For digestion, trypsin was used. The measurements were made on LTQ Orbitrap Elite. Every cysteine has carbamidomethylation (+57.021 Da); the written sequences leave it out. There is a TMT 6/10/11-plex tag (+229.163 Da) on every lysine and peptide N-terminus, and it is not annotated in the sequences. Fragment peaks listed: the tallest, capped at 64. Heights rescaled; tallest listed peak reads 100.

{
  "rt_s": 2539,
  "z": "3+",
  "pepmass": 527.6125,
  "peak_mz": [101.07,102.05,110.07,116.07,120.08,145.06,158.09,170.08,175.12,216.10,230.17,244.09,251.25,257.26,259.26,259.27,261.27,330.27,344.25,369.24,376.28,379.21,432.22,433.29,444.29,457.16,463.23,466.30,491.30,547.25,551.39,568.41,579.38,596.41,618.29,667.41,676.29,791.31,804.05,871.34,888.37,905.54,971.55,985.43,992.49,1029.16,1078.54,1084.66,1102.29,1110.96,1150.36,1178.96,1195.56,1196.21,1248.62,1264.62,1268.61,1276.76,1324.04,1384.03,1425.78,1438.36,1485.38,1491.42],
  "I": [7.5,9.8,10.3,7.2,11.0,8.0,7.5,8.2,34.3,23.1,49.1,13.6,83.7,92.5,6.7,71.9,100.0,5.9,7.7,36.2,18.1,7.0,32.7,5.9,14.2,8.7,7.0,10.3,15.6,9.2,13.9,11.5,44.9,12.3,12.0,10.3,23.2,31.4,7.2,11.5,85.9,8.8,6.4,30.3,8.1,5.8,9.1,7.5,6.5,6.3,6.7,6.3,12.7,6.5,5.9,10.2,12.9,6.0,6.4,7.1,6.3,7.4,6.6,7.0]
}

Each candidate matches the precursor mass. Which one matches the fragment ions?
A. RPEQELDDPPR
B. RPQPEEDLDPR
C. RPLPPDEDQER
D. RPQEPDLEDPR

Candidate C.

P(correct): 99%
Annotated peaks: y7 = 888.37; cleaved tag = 230.17; b3-NH3 = 579.38; y1 = 175.12; y3 = 432.22; y6 = 791.31; y8 = 985.43; y5 = 676.29; y10 = 1195.56; b3 = 596.41; a3 = 568.41; y7-NH3 = 871.34; b2-NH3 = 466.30; imm(E) = 102.05; y4 = 547.25; b6 = 905.54; internal PDED = 457.16; imm(Q) = 101.07; y1-NH3 = 158.09